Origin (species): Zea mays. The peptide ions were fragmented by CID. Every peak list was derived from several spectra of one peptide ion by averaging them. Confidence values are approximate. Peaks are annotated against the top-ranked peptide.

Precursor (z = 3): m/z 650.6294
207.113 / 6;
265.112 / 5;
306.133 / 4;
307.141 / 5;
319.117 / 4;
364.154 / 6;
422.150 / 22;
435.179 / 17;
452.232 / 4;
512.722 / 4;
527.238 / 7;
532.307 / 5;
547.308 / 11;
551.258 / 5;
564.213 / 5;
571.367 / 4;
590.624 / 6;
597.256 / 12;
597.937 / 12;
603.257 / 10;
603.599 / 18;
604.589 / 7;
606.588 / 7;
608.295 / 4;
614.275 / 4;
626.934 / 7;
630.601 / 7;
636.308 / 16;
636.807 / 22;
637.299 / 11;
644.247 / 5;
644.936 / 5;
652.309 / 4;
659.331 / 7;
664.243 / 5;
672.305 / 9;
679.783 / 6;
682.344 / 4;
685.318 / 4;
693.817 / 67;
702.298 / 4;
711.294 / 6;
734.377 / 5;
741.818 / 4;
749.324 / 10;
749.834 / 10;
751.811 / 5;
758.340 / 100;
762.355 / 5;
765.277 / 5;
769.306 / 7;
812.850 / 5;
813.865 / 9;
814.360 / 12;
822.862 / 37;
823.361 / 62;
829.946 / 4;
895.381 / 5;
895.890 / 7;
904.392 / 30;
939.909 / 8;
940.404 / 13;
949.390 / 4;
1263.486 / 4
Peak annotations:
547.308 y5
608.295 y11^2
636.807 y12^2
693.817 y13^2
758.340 y14^2
822.862 y15^2
904.392 y16^2
603.257 y16^3
939.909 y17^2
626.934 y17^3
306.133 b3
435.179 b4
564.213 b5
702.298 b13^2
685.318 y13-NH3^2
749.324 y14-H2O^2
749.834 y14-NH3^2
813.865 y15-H2O^2
814.360 y15-NH3^2
895.381 y16-H2O^2
895.890 y16-NH3^2
741.818 b14-H2O^2
644.936 prec-NH3^3
422.150 int(YEE)
603.599 y16^3 13C
637.299 y12^2 13C
823.361 y15^2 13C
940.404 y17^2 13C
Ranking:
  AAYEENGGRPENN[Deamidated]PFGAR (uncertain)
  AAYEENGGRPEN[Deamidated]NPFGAR (outside chance)
  AAYEEN[Deamidated]GGRPENNPFGAR (outside chance)
The peaks do not settle the modification site.